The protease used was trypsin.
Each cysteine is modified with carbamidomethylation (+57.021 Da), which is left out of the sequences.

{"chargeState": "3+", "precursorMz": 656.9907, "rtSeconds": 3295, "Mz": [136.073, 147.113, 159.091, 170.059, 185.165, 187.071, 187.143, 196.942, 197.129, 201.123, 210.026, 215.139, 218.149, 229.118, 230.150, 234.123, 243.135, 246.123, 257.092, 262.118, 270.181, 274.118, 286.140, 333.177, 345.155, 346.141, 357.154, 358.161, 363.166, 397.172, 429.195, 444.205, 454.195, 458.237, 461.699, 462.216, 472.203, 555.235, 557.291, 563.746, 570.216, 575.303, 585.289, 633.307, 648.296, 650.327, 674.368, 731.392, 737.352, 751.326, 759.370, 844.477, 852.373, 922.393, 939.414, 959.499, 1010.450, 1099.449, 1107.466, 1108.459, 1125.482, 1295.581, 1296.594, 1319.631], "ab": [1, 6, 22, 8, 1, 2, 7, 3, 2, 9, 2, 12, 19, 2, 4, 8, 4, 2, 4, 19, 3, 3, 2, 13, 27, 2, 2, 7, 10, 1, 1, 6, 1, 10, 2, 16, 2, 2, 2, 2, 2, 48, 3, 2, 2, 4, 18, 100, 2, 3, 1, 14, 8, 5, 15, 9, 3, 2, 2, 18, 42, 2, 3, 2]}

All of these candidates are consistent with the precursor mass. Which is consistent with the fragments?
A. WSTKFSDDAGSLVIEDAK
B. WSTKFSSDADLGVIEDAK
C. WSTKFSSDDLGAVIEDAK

WSTKFSSDADLGVIEDAK, listed as B.

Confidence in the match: 99%
Peak annotations: 147.113 (y1) | 218.149 (y2) | 333.177 (y3) | 462.216 (y4) | 575.303 (y5) | 674.368 (y6) | 731.392 (y7) | 844.477 (y8) | 959.499 (y9) | 1319.631 (y13) | 274.118 (b2) | 650.327 (b5) | 737.352 (b6) | 939.414 (b8) | 1010.450 (b9) | 1125.482 (b10) | 1295.581 (b12) | 648.296 (b12++) | 201.123 (y2-NH3) | 444.205 (y4-H2O) | 557.291 (y5-H2O) | 357.154 (b3-H2O) | 633.307 (b5-NH3) | 922.393 (b8-NH3) | 461.699 (b8-NH3++) | 1107.466 (b10-H2O) | 1108.459 (b10-NH3) | 246.123 (a2) | 187.071 (internal DA) | 215.139 (internal IE-CO) | 229.118 (internal DL) | 230.150 (internal TK) | 243.135 (internal IE) | 270.181 (internal LGV) | 286.140 (internal DLG) | 358.161 (internal IED) | 429.195 (internal IEDA) | 159.091 (Imm-W)